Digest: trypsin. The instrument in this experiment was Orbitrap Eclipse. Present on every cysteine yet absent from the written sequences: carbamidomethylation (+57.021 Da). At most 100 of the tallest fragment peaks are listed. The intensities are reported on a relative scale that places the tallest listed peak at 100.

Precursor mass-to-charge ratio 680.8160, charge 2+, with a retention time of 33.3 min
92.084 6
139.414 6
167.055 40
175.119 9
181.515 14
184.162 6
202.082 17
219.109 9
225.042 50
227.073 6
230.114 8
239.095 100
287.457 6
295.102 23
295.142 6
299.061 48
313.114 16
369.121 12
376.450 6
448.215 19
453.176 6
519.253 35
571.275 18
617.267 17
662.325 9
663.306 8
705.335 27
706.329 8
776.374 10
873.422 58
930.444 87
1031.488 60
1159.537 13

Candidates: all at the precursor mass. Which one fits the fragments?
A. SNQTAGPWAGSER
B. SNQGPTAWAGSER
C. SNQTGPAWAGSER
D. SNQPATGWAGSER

The answer is C.

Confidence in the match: 0.99
Ions assigned:
175.119  y1+
202.082  b2+
230.114  internal-QT
313.114  b3-NH3+
448.215  y4+
519.253  y5+
571.275  y11-H2O++
705.335  y6+
776.374  y7+
873.422  y8+
930.444  y9+
1031.488  y10+
1159.537  y11+